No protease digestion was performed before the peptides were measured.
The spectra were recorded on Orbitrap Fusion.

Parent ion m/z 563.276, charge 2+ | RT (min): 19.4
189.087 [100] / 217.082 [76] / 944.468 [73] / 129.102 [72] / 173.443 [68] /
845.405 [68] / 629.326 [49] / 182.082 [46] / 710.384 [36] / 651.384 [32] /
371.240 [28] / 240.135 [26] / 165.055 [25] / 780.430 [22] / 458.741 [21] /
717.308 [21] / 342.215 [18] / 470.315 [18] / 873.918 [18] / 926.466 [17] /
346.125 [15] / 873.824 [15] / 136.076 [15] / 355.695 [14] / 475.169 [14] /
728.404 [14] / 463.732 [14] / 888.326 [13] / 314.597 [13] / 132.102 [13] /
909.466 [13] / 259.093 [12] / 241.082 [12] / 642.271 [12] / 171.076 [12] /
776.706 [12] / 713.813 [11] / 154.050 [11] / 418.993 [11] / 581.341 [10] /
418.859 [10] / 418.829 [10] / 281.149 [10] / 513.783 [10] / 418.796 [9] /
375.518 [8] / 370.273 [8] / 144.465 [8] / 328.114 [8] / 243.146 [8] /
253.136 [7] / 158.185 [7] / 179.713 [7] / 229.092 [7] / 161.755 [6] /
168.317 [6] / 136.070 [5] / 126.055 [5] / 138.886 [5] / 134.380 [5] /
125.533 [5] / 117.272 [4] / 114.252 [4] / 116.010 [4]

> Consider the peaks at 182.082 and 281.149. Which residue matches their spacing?
The spacing of 99.067 matches valine (V), whose residue mass is 99.068.

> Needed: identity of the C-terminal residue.
That is tyrosine (Y).

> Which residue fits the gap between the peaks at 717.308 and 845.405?
Subtraction gives 128.097, which matches the residue mass of lysine (K) (128.095).

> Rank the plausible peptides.
SEEEKGGKVY, 99%

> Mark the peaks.
  182.082 y1 +Y
  281.149 y2 +V
  651.384 y6
  780.430 y7 +E
  909.466 y8 +E
  217.082 b2 +SE
  346.125 b3 +E
  475.169 b4 +E
  717.308 b7 +KGG
  845.405 b8 +K
  944.468 b9 +V
  328.114 b3-H2O
  642.271 b6-H2O
  926.466 b9-H2O
  463.732 b9-H2O^2
  189.087 a2
  241.082 internal EE-H2O
  243.146 internal KGG
  259.093 internal EE
  342.215 internal GGKV
  371.240 internal KGGK
  136.076 Y immonium

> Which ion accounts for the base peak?
The ion a2 accounts for m/z 189.087: the first 2 residues (SE), charge 1+, minus CO.

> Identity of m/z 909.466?
For m/z 909.466, the assignment is y8: the last 8 residues (EEKGGKVY), charge 1+.